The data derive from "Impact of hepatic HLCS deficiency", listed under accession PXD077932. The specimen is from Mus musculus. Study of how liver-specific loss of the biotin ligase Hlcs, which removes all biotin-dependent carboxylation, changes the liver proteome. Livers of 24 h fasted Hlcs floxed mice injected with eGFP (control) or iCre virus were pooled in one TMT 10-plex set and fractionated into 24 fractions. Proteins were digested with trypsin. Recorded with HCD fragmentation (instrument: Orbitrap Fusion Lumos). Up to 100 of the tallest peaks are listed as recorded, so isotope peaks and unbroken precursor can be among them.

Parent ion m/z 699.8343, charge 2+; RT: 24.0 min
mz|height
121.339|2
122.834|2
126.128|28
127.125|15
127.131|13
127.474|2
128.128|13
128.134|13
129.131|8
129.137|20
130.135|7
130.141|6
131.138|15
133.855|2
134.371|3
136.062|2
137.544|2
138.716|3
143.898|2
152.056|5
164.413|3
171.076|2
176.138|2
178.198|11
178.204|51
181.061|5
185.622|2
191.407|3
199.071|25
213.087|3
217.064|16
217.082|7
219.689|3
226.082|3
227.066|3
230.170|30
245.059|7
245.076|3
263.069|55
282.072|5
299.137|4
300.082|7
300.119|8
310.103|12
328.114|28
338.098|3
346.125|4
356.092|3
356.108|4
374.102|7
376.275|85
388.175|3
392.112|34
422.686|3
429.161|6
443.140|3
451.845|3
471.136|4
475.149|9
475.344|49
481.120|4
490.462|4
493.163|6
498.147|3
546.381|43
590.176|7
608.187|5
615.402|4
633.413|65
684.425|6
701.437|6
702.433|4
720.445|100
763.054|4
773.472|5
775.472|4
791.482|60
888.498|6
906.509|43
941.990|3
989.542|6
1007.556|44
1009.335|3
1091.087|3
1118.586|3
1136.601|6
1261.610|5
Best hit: M[+15.9949]DETDASSAVK[+229.1629]
Probability correct: 99%
Mods: oxidation on M1 and a TMT 6/10/11-plex tag on K11 | Formula: C53[13C]4H96N13[15N]O24S | Error: -0.5 ppm | Bond coverage: 9 of 10 | Source protein: TAR DNA-binding protein 43 (Tardbp, Q921F2) | Protein's organism: Mus musculus | Measured neutral mass: 1397.654 Da | Order not shown by the fragments: M1-D2
Peak assignments:
reporter: 126.13
reporter: 127.13
reporter: 127.13
reporter: 128.13
reporter: 128.13
reporter: 129.13
reporter: 129.14
reporter: 130.14
reporter: 130.14
reporter: 131.14
b2-64: 199.07
TD internal: 217.08
DE-18 internal: 227.07
intact tag: 230.17
b2-18: 245.06
DE internal: 245.08
b2: 263.07
b3-64: 328.11
DET internal: 346.13
b3-18: 374.10
y1: 376.28
b3: 392.11
b4-64: 429.16
b4-18: 475.15
y2: 475.34
b4: 493.16
y3: 546.38
b5-18: 590.18
b5: 608.19
y4-18: 615.40
y4: 633.41
y5: 720.45
y6-18: 773.47
y6: 791.48
y7-18: 888.50
y7: 906.51
y8-18: 989.54
y8: 1007.56
y9-18: 1118.59
y9: 1136.60